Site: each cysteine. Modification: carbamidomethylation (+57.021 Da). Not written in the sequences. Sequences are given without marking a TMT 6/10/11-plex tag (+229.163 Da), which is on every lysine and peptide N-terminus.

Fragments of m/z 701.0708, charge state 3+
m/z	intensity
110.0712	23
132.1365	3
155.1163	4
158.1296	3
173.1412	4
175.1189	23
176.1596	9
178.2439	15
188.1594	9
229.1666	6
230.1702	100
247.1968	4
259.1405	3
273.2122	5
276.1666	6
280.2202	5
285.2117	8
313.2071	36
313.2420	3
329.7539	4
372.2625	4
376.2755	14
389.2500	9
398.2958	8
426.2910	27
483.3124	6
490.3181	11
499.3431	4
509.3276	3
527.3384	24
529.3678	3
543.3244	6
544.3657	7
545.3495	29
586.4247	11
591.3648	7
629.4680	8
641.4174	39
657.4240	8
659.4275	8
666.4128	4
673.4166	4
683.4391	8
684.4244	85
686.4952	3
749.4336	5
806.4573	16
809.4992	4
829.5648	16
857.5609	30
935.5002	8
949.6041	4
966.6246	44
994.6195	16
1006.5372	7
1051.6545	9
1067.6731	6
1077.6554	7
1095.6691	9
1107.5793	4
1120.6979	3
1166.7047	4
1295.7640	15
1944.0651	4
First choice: KVGNHTAEGTGTNK
Match confidence: 0.99
Theoretical neutral mass: 2100.1896 Da
Precursor mass error: +0.5 ppm
Cleavages seen: 11 of 13
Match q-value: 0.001
Organism: Homo sapiens
Specificity: one end was not made by the enzyme
Identified fragments: 376.2755: y1 | 490.3181: y2 | 591.3648: y3 | 749.4336: y5 | 806.4573: y6 | 935.5002: y7 | 1006.5372: y8 | 1107.5793: y9 | 686.4952: b2 | 372.2625: b3^2+ | 857.5609: b4 | 994.6195: b5 | 1095.6691: b6 | 1166.7047: b7 | 1077.6554: b6-H2O | 829.5648: a4 | 966.6246: a5 | 1067.6731: a6 | 110.0712: imm(H) | 230.1702: tag ion

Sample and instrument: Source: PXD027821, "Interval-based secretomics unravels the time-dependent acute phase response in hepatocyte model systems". The analysed material came from Homo sapiens. Experimental condition: material: secretome (cell culture supernatant). Protein digestion was performed with trypsin. Mass spectrometer: Q Exactive.